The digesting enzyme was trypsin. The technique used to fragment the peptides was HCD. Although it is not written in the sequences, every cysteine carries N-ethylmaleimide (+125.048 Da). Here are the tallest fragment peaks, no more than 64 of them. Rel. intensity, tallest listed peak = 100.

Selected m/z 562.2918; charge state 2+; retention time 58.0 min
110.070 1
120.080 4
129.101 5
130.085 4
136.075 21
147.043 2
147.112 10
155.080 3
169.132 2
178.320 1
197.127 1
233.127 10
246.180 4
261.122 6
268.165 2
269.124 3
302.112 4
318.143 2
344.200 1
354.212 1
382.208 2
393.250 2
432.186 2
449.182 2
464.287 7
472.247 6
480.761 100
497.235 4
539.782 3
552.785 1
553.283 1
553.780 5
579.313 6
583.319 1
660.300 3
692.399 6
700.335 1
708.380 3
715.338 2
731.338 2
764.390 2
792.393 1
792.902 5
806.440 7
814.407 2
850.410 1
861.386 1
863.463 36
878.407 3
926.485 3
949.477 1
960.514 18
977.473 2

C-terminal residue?
K, lysine.

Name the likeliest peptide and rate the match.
{"YPGNLDAFVK": "99%"}

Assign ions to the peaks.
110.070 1 ?
120.080 4 Imm-F
129.101 5 y(1)-H2O
130.085 4 y(1)-NH3
136.075 21 Imm-Y
147.043 2 ?
147.112 10 y(1)
155.080 3 int(PG)
169.132 2 ?
178.320 1 ?
197.127 1 ?
233.127 10 a(2)
246.180 4 y(2)
261.122 6 b(2)
268.165 2 ?
269.124 3 int(PGN)
302.112 4 ?
318.143 2 b(3)
344.200 1 ?
354.212 1 ?
382.208 2 int(PGNL)
393.250 2 y(3)
432.186 2 b(4)
449.182 2 ?
464.287 7 y(4)
472.247 6 y(9)-NH3++
480.761 100 y(9)++
497.235 4 int(PGNLD)
539.782 3 ?
552.785 1 ?
553.283 1 precursor-H2O++
553.780 5 precursor-NH3++
579.313 6 y(5)
583.319 1 ?
660.300 3 b(6)
692.399 6 y(6)
700.335 1 ?
708.380 3 ?
715.338 2 ?
731.338 2 b(7)
764.390 2 ?
792.393 1 ?
792.902 5 ?
806.440 7 y(7)
814.407 2 ?
850.410 1 a(8)
861.386 1 b(8)-NH3
863.463 36 y(8)
878.407 3 b(8)
926.485 3 ?
949.477 1 a(9)
960.514 18 y(9)
977.473 2 b(9)

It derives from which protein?
Elongation factor 3 (Rt10032_c08g3424, A0A511KGA9, Rhodotorula toruloides), residues 654 to 663 (not unique: other genes encoding it, 2).

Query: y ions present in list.
y1, y2, y3, y4, y5, y6, y7, y8 and y9.

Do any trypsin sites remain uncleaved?
Missed cleavages: none.